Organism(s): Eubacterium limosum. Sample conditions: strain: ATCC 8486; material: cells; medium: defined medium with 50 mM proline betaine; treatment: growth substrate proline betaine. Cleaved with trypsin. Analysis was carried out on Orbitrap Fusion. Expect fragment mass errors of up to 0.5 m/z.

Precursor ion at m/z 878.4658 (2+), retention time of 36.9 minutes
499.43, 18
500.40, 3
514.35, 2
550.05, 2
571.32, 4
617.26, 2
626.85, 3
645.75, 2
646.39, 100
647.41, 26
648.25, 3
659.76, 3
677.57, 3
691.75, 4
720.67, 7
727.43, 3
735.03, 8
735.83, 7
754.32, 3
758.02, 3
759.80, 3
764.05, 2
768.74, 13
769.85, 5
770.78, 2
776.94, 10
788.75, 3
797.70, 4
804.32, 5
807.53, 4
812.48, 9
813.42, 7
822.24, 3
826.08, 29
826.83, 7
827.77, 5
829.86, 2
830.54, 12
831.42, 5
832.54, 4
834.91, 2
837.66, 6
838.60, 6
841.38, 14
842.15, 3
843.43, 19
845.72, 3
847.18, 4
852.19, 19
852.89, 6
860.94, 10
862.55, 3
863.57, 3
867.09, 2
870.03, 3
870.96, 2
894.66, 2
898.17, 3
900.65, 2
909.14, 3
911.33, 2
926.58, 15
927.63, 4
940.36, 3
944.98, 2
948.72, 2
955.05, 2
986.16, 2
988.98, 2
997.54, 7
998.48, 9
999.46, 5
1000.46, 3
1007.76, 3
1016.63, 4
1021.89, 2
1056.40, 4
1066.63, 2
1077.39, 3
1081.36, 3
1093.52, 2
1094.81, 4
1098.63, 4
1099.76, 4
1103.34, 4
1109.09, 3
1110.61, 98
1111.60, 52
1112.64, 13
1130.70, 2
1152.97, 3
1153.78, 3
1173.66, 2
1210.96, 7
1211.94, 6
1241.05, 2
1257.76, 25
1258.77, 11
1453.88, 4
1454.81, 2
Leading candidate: TPLNENSAVAIFPVVAGG
How sure: high, 90%
Theoretical neutral mass: 1754.9203 Da
Mass error: -1.9 ppm
Matched intensity: 50%
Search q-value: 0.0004
Precursor neutral mass: 1754.917 Da
Residues the ladder does not order: T1-V9, P13-V14, V15-G18
Identified fragments: y(6) (499.43), y(7) (646.39), y(9) (830.54), b(9) (926.58), b(10) (997.54), b(11) (1110.61), b(12) (1257.76), b(14) (1453.88), y(9)-H2O (812.48), y(6) 13C (500.40), y(7) 13C (647.41), y(9) 13C (831.42), b(9) 13C (927.63), b(11) 13C (1111.60), b(12) 13C (1258.77), b(14) 13C (1454.81)